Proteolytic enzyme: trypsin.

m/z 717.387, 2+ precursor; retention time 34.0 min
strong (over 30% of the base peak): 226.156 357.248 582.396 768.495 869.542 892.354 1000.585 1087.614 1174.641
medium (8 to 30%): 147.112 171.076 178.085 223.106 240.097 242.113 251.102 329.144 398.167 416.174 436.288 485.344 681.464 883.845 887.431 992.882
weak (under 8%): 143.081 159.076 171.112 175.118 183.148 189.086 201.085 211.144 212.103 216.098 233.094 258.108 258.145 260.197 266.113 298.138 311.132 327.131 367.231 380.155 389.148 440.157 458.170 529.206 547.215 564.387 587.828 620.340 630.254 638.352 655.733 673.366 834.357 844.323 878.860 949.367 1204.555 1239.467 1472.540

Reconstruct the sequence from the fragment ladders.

Precursor: m/z 717.387; charge: 2+; neutral mass: 1432.759 Da.

The y series is read from the C-terminus and starts from water plus a proton (19.018):
y1 147.112: +128.094 = K
y2 260.197: +113.085 = L/I
y3 357.248: +97.051 = P
y4 485.344: +128.096 = K
y5 582.396: +97.052 = P
y6 681.464: +99.068 = V
y7 768.495: +87.031 = S
y8 869.542: +101.047 = T
y9 1000.585: +131.043 = M
y10 1087.614: +87.029 = S
y11 1174.641: +87.027 = S
Between the last y ion and the whole peptide (MH+): 259.13 = possibly C + R, or K + M (order not shown)

Result: [259.13 Da]SSMTSVPKPLK, incomplete where a mass is shown. L is written for L/I.

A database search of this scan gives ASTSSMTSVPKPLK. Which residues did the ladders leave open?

259.13 = AST (calculated 259.117)
The peptide's calculated mass is 1432.760 Da.

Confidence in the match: confident, 99%
Fragment ions: 147.112: y1 | 260.197: y2 | 357.248: y3 | 485.344: y4 | 582.396: y5 | 681.464: y6 | 768.495: y7 | 869.542: y8 | 1000.585: y9 | 1087.614: y10 | 1174.641: y11 | 587.828: y11^2+ | 638.352: y12^2+ | 159.076: b2 | 242.113: b3-H2O | 329.144: b4-H2O | 416.174: b5-H2O | 547.215: b6-H2O | 834.357: b9-H2O | 171.076: internal-ST-H2O | 183.148: internal-PL-CO | 189.086: internal-ST | 211.144: internal-PL | 226.156: internal-PK | 233.094: internal-MT | 436.288: internal-PKPL